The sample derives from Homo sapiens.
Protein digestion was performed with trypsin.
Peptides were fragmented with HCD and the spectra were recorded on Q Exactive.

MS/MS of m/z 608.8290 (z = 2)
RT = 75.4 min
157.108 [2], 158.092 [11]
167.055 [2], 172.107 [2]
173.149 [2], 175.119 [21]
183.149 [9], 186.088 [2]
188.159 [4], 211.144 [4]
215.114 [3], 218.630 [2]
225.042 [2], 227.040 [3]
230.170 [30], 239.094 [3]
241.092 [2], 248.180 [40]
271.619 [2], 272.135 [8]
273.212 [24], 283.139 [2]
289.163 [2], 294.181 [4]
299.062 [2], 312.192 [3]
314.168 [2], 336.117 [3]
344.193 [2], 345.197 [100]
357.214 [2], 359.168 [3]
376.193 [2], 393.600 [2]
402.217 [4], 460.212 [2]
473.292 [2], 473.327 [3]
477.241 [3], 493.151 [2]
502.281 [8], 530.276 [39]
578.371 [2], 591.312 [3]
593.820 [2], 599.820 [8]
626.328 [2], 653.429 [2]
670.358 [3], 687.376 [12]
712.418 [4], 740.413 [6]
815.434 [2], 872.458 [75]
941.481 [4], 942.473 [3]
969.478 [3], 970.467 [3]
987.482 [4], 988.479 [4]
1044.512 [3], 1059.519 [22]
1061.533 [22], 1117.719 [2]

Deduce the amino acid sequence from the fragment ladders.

Precursor: m/z 608.8290; charge: 2+; neutral mass: 1215.643 Da.

y ladder, starting at 19.018 for water plus a proton, read from the C-terminus:
y1 175.119: +156.101 = R
y ion 289.163: +114.044 = maybe N, or G + G
y ion 376.193: +87.030 = S
y ion 477.241: +101.048 = T
y ion 687.376: +210.135 = maybe L/I + P; order not shown
y ion 815.434: +128.058 = Q
y ion 872.458: +57.024 = G
Spacing between the final y ion and MH+: 344.19 = maybe D, after taking off the terminal +229.16

Series: b; read from: N-terminus; start: a proton (1.007):
b1 345.197: +344.190 = maybe D, after taking off the terminal +229.16
b2 402.217: +57.020 = G
b3 530.276: +128.059 = Q
b5 740.413: +210.137 = maybe L/I + P; order not shown

These singly charged ions give only part of the sequence: <gap 344.190>GQ<gap 210.137>TS<gap 114.044>R.

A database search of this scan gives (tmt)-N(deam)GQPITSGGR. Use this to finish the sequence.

Gap 344.190 -> (tmt)-N(deam) (344.190)
Gap 210.137 -> PI (210.137)
Gap 114.044 -> GG (114.043)
Total: 1215.641 Da calculated, 1215.643 Da from the precursor.

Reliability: very high
Assignments: y1-H2O (157.108), y1-NH3 (158.092), y1 (175.119), internal PI-CO (183.149), internal GQ (186.088), internal PI (211.144), y2-NH3 (215.114), intact tag (230.170), y3-NH3 (272.135), internal GQP (283.139), y3 (289.163), internal PIT-H2O (294.181), internal PIT (312.192), y7 2+ (344.193), b1 (345.197), y4-NH3 (359.168), y4 (376.193), b2 (402.217), y5-NH3 (460.212), y5 (477.241), a3 (502.281), b3 (530.276), prec-H2O 2+ (599.820), y7 (687.376), a5 (712.418), b5 (740.413), y8 (815.434), y9 (872.458)